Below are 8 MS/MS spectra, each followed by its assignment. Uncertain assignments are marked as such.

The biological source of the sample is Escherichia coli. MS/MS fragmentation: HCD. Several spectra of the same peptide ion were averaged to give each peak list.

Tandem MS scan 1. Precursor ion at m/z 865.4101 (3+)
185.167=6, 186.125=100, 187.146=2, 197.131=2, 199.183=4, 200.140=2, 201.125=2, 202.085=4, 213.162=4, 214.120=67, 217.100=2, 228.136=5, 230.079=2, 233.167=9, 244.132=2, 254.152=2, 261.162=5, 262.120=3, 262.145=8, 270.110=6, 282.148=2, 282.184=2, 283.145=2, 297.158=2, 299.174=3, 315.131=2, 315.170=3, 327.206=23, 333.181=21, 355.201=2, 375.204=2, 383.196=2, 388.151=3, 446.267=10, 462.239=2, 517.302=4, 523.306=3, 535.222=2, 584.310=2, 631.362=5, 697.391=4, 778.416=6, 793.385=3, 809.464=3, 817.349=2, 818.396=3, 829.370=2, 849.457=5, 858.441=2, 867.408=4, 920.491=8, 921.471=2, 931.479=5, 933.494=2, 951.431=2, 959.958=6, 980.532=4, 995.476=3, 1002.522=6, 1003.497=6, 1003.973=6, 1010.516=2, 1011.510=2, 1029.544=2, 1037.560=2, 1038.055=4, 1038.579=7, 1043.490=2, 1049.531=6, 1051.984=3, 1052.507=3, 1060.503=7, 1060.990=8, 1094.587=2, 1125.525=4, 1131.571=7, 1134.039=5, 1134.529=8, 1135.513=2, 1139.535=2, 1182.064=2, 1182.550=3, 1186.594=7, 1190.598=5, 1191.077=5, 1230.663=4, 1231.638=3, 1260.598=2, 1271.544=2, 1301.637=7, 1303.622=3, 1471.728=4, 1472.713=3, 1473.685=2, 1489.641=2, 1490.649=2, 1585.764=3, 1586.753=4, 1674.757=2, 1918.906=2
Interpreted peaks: 262.145 (y2), 333.181 (y3), 446.267 (y4), 517.302 (y5), 631.362 (y6), 778.416 (y7), 849.457 (y8), 920.491 (y9), 1049.531 (y10), 1186.594 (y11), 1301.637 (y12), 1471.728 (y14), 1585.764 (y15), 793.385 (y15^2+), 1918.906 (y18), 959.958 (y18^2+), 1003.497 (y19^2+), 1060.503 (y20^2+), 1134.039 (y21^2+), 1190.598 (y22^2+), 1674.757 (b15), 244.132 (y2-H2O), 315.170 (y3-H2O), 951.431 (y18-NH3^2+), 1051.984 (y20-NH3^2+), 1125.525 (y21-NH3^2+), 1182.064 (y22-NH3^2+), 829.370 (b15-NH3^2+), 299.174 (int. NAI), 375.204 (int. LFN), 388.151 (int. NSGE), 462.239 (int. LFNS), 1060.990 (y20^2+ 13C), 1134.529 (y21^2+ 13C), 1182.550 (y22-NH3^2+ 13C), 1472.713 (y14 13C), 1586.753 (y15 13C)
Leading candidate: [+58.0055]-GVLFNSGEFNGLDHEAAFNAIADK - 99%
Matched intensity: 33%; Cleavages seen: 18 of 23; From protein: Leucine--tRNA ligase (leuS, P07813); Location: 379-402

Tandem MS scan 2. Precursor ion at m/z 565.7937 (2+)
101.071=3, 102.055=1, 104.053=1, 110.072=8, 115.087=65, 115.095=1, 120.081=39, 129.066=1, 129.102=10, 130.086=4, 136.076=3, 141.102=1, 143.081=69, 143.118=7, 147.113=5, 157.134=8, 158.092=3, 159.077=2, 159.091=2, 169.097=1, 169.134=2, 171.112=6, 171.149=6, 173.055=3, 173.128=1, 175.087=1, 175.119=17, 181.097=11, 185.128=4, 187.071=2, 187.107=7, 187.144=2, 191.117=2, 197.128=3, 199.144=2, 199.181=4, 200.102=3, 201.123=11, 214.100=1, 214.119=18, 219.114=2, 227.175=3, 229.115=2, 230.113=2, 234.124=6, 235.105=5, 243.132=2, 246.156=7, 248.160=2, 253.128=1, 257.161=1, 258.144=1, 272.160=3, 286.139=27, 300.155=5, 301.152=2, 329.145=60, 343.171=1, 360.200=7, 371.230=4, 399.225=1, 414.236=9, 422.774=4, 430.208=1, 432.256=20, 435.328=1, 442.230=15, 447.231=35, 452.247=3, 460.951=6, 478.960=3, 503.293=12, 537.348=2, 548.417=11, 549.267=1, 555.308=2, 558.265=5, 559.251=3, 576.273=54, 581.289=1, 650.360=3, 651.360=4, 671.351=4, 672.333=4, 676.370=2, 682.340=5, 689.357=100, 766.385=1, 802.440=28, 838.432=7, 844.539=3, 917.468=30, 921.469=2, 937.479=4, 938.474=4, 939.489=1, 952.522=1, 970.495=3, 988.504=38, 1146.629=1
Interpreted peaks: 175.119 (y1), 246.156 (y2), 360.200 (y3), 447.231 (y4), 576.273 (y5), 689.357 (y6), 802.440 (y7), 917.468 (y8), 988.504 (y9), 143.081 (b1), 214.119 (b2), 329.145 (b3), 442.230 (b4), 555.308 (b5), 158.092 (y1-NH3), 343.171 (y3-NH3), 430.208 (y4-NH3), 558.265 (y5-H2O), 559.251 (y5-NH3), 671.351 (y6-H2O), 672.333 (y6-NH3), 970.495 (y9-H2O), 115.087 (a1), 301.152 (a3), 414.236 (a4), 159.077 (int. AD-CO), 187.071 (int. AD), 199.181 (int. IL-CO), 201.123 (int. DI-CO), 227.175 (int. IL), 229.115 (int. DI), 243.132 (int. LE), 300.155 (int. ADI), 102.055 (imm. E)
Leading candidate: [+43.0058]-VADILESNAR - 99%
Matched intensity: 67%; Cleavages seen: 9 of 9; From protein: Bifunctional aspartokinase/homoserine dehydrogenase 1 (thrA, P00561); Location: 20-29

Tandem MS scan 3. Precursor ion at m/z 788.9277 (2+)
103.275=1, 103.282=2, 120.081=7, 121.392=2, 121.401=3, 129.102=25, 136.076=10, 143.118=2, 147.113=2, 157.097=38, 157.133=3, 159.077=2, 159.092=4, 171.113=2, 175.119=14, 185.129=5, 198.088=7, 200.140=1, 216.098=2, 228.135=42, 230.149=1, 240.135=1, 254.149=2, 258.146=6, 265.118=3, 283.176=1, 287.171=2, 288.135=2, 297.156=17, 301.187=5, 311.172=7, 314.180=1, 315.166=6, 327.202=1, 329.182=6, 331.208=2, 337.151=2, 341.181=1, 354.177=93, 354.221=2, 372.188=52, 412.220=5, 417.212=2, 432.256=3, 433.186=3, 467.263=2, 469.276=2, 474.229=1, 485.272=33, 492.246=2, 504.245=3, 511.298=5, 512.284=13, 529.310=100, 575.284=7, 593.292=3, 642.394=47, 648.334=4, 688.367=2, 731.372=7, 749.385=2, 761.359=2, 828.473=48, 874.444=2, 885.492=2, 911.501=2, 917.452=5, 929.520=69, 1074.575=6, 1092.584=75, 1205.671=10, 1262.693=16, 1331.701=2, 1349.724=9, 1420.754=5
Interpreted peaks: 175.119 (y1), 331.208 (y3), 432.256 (y4), 529.310 (y5), 642.394 (y6), 828.473 (y7), 929.520 (y8), 1092.584 (y9), 1205.671 (y10), 1262.693 (y11), 1349.724 (y12), 1420.754 (y13), 157.097 (b1), 228.135 (b2), 315.166 (b3), 372.188 (b4), 485.272 (b5), 648.334 (b6), 749.385 (b7), 314.180 (y3-NH3), 511.298 (y5-H2O), 512.284 (y5-NH3), 1074.575 (y9-H2O), 1331.701 (y12-H2O), 297.156 (b3-H2O), 354.177 (b4-H2O), 467.263 (b5-H2O), 731.372 (b7-H2O), 917.452 (b8-H2O), 129.102 (a1), 200.140 (a2), 287.171 (a3), 143.118 (int. GL-CO), 159.077 (int. AS), 171.113 (int. GL), 198.088 (int. ASG-H2O), 216.098 (int. ASG), 240.135 (int. SGL-H2O), 258.146 (int. SGL), 265.118 (int. YT), 288.135 (int. TW), 329.182 (int. ASGL), 136.076 (imm. Y), 159.092 (imm. W)
Leading candidate: [+43.0058]-LASGLYTWLPTGVR - 99%
Matched intensity: 90%; Cleavages seen: 12 of 13; From protein: Proline--tRNA ligase (proS, P16659); Location: 35-48

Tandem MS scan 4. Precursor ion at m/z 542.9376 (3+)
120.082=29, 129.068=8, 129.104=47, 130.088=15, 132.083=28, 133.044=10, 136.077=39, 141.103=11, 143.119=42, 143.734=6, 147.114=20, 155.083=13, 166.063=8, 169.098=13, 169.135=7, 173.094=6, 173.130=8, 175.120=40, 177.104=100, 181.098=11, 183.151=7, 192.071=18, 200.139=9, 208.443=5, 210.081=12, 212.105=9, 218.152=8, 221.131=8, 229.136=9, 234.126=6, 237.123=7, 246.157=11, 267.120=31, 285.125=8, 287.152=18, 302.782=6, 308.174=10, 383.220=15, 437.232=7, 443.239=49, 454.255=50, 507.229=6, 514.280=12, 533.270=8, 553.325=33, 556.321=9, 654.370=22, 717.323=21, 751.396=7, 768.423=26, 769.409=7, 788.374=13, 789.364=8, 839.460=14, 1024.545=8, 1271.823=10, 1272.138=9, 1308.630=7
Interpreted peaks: 175.120 (y1), 246.157 (y2), 383.220 (y3), 454.255 (y4), 553.325 (y5), 654.370 (y6), 768.423 (y7), 839.460 (y8), 1024.545 (y10), 717.323 (b6), 788.374 (b7), 229.136 (y2-NH3), 437.232 (y4-NH3), 751.396 (y7-NH3), 1308.630 (y13-NH3), 177.104 (a1), 141.103 (int. PA-CO), 155.083 (int. AT-H2O), 169.098 (int. PA), 173.094 (int. AT), 308.174 (int. VAH), 120.082 (imm. F), 789.364 (b7 13C)
Leading candidate: [+57.0215]-FPATENAANTVAHAR - 95%
Matched intensity: 48%; Cleavages seen: 10 of 14; From protein: Phospho-2-dehydro-3-deoxyheptonate aldolase, Phe-sensitive (aroG, P0AB91); Location: 26-40

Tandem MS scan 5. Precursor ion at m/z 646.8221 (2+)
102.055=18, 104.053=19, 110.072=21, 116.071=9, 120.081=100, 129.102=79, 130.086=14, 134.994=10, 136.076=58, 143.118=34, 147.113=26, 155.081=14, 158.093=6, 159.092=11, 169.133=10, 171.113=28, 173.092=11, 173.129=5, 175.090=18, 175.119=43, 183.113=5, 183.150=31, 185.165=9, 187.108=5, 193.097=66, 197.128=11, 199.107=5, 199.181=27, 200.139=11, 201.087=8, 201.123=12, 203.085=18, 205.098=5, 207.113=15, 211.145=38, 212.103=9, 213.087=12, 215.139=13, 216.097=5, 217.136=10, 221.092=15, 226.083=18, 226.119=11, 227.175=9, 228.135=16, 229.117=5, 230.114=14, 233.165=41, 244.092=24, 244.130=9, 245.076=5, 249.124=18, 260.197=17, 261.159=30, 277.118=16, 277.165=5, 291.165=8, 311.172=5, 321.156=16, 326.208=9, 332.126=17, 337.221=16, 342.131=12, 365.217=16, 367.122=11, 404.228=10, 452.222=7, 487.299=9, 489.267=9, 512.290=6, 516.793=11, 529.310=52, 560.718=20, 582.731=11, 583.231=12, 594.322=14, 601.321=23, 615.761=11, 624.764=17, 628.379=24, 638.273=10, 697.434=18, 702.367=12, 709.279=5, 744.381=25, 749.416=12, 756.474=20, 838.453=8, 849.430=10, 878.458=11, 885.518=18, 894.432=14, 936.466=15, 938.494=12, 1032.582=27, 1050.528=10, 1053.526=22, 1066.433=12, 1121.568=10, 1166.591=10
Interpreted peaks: 147.113 (y1), 260.197 (y2), 601.321 (y5), 702.367 (y6), 849.430 (y7), 936.466 (y8), 244.092 (b2), 129.102 (y1-H2O), 130.086 (y1-NH3), 226.083 (b2-H2O), 102.055 (a1), 216.097 (a2), 120.081 (imm. F)
Leading candidate: ENLSFTPDELK - 99%
Matched intensity: 21%; Cleavages seen: 7 of 10; From protein: Inner membrane protein YeeR (yeeR, P76361); Location: 275-285

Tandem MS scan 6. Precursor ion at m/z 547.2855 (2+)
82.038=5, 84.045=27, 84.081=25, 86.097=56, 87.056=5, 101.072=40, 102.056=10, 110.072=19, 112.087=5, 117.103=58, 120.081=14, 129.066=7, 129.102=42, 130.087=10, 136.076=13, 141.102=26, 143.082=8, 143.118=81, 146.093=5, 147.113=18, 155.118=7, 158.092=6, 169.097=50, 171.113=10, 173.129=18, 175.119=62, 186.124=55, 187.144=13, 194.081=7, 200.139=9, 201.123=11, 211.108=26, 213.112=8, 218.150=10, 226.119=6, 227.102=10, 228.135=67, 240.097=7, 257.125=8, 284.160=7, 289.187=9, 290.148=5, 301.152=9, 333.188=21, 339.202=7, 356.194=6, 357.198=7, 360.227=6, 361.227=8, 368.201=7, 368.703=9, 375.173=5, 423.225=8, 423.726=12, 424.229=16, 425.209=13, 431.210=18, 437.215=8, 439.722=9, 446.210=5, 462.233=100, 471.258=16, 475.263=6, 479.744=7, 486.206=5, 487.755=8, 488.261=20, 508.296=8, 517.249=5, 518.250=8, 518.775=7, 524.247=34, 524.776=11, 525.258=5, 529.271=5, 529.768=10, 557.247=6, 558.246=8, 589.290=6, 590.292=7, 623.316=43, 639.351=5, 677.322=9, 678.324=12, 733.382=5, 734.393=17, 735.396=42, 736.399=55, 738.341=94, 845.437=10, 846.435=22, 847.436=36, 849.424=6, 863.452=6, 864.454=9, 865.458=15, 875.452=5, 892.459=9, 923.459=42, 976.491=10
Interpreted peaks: 175.119 (y1), 290.148 (y2), 437.215 (y3), 524.247 (y4), 623.316 (y5), 738.341 (y6), 923.459 (y7), 462.233 (y7^2+), 518.775 (y8^2+), 171.113 (b2), 471.258 (b4), 158.092 (y1-NH3), 339.202 (b3-NH3), 639.351 (b6-H2O), 143.118 (a2), 86.097 (imm. L/I), 112.087 (imm. R-NH3), 120.081 (imm. F), 525.258 (y4 13C)
Leading candidate: GIK[+57.0215]DVSFDR - 98%
Matched intensity: 33%; Cleavages seen: 8 of 8; From protein: Large ribosomal subunit protein uL18 (rplR, P0C018); Location: 86-94

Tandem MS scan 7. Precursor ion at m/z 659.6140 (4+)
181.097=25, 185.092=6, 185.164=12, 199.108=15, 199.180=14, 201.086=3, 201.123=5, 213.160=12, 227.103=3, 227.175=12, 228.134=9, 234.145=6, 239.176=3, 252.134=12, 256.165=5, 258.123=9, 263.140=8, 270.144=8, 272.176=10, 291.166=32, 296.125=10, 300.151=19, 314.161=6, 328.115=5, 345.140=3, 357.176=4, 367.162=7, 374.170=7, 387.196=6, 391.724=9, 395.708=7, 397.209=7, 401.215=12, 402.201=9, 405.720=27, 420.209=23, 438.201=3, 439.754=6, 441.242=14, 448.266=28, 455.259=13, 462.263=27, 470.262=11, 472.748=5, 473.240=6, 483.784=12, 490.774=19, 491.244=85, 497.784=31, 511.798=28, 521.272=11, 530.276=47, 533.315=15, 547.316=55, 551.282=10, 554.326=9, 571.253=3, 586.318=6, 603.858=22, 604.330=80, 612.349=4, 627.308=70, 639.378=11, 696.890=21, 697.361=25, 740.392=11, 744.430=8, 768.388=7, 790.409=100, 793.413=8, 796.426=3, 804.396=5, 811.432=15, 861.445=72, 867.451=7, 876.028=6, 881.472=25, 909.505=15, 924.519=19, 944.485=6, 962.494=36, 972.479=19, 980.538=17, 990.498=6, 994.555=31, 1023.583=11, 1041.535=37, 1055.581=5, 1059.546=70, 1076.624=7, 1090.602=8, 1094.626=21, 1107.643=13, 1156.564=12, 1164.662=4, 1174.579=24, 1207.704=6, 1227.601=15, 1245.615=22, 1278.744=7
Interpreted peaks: 234.145 (y2), 291.166 (y3), 420.209 (y4), 491.244 (y5), 604.330 (y6), 790.409 (y7), 395.708 (y7^2+), 861.445 (y8), 962.494 (y9), 1059.546 (y10), 530.276 (y10^2+), 1174.579 (y11), 1245.615 (y12), 397.209 (b4), 881.472 (b8), 441.242 (b8^2+), 994.555 (b9), 497.784 (b9^2+), 1107.643 (b10), 554.326 (b10^2+), 603.858 (b11^2+), 639.378 (b12^2+), 402.201 (y4-H2O), 473.240 (y5-H2O), 586.318 (y6-H2O), 387.196 (y7-NH3^2+), 944.485 (y9-H2O), 472.748 (y9-H2O^2+), 1041.535 (y10-H2O), 521.272 (y10-H2O^2+), 1156.564 (y11-H2O), 1227.601 (y12-H2O), 181.097 (int. PT-H2O), 185.164 (int. IV-CO), 199.108 (int. PT), 199.180 (int. LI-CO), 201.086 (int. AE), 213.160 (int. IV), 227.175 (int. LI), 252.134 (int. PTA-H2O), 256.165 (int. AIA), 258.123 (int. AW), 270.144 (int. PTA), 300.151 (int. IAD), 328.115 (int. PDD), 345.140 (int. AEGS), 697.361 (int. PDDKLQ)
Leading candidate: ALPDDKLQLIVAIADPTAWIAEGSK - 80%; alternatively ALPDGK[+58.0055]LQLIVAIADPTAWIAEGSK - 5%

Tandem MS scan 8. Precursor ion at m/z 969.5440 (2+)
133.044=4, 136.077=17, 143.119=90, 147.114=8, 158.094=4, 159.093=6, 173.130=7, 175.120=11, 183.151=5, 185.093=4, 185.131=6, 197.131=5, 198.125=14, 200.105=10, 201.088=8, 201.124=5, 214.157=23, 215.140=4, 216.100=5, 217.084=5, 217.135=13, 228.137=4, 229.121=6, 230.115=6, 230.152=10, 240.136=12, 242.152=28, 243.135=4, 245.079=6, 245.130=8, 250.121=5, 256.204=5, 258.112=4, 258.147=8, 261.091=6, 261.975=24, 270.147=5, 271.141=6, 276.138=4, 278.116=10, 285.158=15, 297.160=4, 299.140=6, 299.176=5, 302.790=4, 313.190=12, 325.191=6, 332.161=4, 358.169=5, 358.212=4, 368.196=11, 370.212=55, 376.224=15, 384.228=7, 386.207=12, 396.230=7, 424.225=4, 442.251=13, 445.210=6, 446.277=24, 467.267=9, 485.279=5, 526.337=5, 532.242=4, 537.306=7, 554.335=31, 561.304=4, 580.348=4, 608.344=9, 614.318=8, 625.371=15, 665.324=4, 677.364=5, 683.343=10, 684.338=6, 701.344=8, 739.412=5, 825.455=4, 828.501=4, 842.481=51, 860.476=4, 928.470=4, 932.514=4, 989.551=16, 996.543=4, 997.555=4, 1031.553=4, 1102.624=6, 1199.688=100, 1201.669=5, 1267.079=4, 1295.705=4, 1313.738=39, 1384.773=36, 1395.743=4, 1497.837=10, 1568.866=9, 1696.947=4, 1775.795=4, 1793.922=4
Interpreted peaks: 175.120 (y1), 446.277 (y4), 561.304 (y5), 842.481 (y8), 989.551 (y9), 1102.624 (y10), 1199.688 (y11), 1313.738 (y12), 1384.773 (y13), 1696.947 (y16), 242.152 (b2), 370.212 (b3), 554.335 (b5), 625.371 (b6), 739.412 (b7), 158.094 (y1-NH3), 825.455 (y8-NH3), 424.225 (b4-NH3), 537.306 (b5-NH3), 608.344 (b6-NH3), 143.119 (a1), 214.157 (a2), 526.337 (a5), 185.131 (int. AL), 200.105 (int. AQ), 201.124 (int. LD-CO), 217.135 (int. FP-CO), 229.121 (int. LD), 245.130 (int. FP), 271.141 (int. AQA), 299.176 (int. LAN), 313.190 (int. QAL), 325.191 (int. NPL), 358.212 (int. PLF), 384.228 (int. AQAL), 396.230 (int. LANP)
Leading candidate: [+57.0215]-LAQALANPLFPALDSALR - 99%
Matched intensity: 61%; Cleavages seen: 11 of 17; From protein: Chromosome partition protein MukE (mukE, P22524); Location: 14-31